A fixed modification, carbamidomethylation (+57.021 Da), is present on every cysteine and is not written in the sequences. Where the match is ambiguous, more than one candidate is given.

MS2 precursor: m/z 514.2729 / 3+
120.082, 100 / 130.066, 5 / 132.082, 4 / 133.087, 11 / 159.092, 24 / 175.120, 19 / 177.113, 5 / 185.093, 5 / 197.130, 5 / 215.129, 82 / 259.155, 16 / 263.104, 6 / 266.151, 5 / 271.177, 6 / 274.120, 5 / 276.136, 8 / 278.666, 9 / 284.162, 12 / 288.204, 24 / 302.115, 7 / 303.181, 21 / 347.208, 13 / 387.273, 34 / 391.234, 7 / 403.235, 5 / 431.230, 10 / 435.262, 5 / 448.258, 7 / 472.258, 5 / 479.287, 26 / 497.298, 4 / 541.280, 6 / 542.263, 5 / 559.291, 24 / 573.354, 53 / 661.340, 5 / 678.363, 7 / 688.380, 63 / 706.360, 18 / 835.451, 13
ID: SPVFQFFDWVLR
ID confidence: 99%
Other contenders: none close
PTMs: none | Molecular formula: C77H105N17O17 | Intensity explained: 69% | Protein's organism: Homo sapiens | Order not fixed by the main ion series: S1-P2
Peak assignments:
- Imm-F, 120.082
- Imm-W, 159.092
- y_1, 175.120
- b_2, 185.093
- internal-PV, 197.130
- internal-FD, 263.104
- b_3-18, 266.151
- y_2-17, 271.177
- internal-DW-28, 274.120
- internal-FQ, 276.136
- y_4-17^2+, 278.666
- b_3, 284.162
- y_2, 288.204
- internal-DW, 302.115
- y_3, 387.273
- a_4, 403.235
- b_4, 431.230
- internal-PVFQ, 472.258
- b_5-18, 541.280
- b_5-17, 542.263
- b_5, 559.291
- y_4, 573.354
- a_6, 678.363
- y_5, 688.380
- b_6, 706.360
- y_6, 835.451

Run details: Biological source: Homo sapiens. The peptides result from digestion with trypsin. Method used for fragmentation: HCD.